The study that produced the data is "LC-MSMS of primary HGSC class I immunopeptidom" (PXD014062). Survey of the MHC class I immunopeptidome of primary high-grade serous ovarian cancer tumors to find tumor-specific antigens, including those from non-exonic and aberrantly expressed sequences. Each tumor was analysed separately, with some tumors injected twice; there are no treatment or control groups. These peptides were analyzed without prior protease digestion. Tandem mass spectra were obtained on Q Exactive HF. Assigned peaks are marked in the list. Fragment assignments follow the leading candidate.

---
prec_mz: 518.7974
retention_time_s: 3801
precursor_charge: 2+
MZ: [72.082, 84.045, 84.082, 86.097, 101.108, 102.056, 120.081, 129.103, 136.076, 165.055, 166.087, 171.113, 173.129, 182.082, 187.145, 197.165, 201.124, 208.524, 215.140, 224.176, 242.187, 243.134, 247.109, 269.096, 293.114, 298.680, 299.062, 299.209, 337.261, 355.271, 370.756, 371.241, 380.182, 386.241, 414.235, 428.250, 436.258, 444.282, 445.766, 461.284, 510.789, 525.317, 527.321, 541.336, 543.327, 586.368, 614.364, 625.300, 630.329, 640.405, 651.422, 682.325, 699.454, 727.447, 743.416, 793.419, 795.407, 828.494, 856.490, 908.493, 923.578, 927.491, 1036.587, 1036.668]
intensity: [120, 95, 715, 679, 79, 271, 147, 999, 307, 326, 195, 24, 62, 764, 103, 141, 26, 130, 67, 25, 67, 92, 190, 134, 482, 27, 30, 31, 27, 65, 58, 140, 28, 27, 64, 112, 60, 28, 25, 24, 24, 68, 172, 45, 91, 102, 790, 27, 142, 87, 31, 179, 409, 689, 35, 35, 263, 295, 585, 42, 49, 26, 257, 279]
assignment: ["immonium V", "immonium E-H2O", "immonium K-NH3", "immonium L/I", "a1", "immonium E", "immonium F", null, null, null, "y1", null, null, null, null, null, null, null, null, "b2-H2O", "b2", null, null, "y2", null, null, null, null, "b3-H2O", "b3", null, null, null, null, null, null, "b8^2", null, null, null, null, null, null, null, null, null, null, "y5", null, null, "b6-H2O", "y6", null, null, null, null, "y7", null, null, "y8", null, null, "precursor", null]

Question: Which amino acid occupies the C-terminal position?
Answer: F, phenylalanine.

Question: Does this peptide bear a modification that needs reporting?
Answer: The answer is no.

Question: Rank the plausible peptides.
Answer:
  KLIGKEVCF [99%]

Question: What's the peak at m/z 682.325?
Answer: It is y6 at m/z 682.325: the last 6 residues (GKEVCF), charge 1+.

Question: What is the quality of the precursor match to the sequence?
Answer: The computed m/z is 518.7966; the error is therefore +1.5 ppm.

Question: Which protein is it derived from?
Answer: Staphylococcal nuclease domain-containing protein 1 (SND1, Q7KZF4), residues 89 to 97.

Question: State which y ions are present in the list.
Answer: y1, y2, y5, y6, y7 and y8.